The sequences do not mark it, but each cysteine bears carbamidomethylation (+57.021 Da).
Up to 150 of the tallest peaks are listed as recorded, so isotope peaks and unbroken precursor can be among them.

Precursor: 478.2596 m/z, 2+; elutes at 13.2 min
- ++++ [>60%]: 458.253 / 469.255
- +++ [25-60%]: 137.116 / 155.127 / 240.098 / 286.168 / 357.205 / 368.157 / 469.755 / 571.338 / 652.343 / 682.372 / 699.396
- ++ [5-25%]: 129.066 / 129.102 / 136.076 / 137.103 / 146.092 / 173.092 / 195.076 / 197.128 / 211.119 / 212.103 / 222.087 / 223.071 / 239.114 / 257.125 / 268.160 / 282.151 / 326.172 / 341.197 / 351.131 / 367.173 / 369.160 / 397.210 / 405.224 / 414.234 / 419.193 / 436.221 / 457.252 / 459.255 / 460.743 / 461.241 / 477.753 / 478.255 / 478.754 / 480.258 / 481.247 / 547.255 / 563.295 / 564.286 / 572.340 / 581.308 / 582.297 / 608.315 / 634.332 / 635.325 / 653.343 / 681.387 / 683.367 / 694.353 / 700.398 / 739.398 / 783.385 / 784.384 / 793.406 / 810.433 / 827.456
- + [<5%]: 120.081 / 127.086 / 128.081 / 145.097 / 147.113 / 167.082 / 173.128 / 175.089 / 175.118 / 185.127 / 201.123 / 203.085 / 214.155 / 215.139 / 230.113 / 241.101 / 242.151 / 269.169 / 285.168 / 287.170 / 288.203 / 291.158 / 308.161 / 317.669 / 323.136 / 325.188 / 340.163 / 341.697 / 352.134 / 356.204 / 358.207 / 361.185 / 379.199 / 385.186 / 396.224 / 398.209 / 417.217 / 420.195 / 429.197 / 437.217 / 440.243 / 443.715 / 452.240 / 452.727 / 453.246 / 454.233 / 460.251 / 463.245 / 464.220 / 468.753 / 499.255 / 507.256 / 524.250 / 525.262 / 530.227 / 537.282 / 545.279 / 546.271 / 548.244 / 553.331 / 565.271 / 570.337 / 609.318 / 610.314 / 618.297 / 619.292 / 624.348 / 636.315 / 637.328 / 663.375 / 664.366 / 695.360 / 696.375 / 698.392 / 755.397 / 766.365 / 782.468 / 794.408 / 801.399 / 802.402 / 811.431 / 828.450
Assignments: y1-H2O 137.116, internal-TA-CO 145.097, y1 155.127, internal-TA 173.092, internal-AM-CO 175.089, internal-LT-H2O 197.128, internal-AM 203.085, internal-QL-CO 214.155, internal-LT 215.139, b2-H2O 239.114, b2-NH3 240.098, b2-NH3 13C 241.101, internal-QL 242.151, b2 257.125, y2 286.168, y2 13C 287.170, y6-H2O²⁺ 341.197, y6-H2O²⁺ 13C 341.697, y3 357.205, y3 13C 358.207, b3-H2O 367.173, b3-NH3 368.157, b3-NH3 13C 369.160, b3 385.186, y7-H2O²⁺ 405.224, y7²⁺ 414.234, internal-LTAM 417.217, y4-H2O 440.243, y4 458.253, y4 13C 459.255, prec-H2O²⁺ 469.255, prec-H2O²⁺ 13C 469.755, b4-H2O 480.258, b4-NH3 481.247, y5-H2O 553.331, y5 571.338, y5 13C 572.340, b5-H2O 581.308, b6-H2O 652.343, b6-H2O 13C 653.343, y6-H2O 681.387, y6-NH3 682.372, y6 699.396, y6 13C 700.398, b7-H2O 783.385, b7-H2O 13C 784.384, b7 801.399, b7 13C 802.402, y7-NH3 810.433, y7-NH3 13C 811.431, y7 827.456
Potential peptides:
- QQQLTAMK[Label:13C(6)15N(2)] [0.99]
Chemical formula: C33[13C]6H70N10[15N]2O13S
Calculated mass: 954.5048 Da
Backbone bonds with an ion: 7 of 7
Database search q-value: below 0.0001
Observed mass: 954.505 Da
Order not shown by the fragments: none

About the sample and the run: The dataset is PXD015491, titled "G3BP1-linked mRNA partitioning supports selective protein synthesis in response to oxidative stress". The sample analysed here came from Homo sapiens. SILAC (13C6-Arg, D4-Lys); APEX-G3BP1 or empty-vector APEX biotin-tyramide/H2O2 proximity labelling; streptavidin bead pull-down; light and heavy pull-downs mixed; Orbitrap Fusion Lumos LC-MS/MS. Recorded for this sample: strain: PC-3; material: cells; extract: streptavidin pull-down of APEX-biotinylated proteins; silac mix: light empty-vector APEX control and heavy APEX-G3BP1. The enzyme used for digestion was trypsin. Instrument = Orbitrap Fusion Lumos; fragmentation = HCD.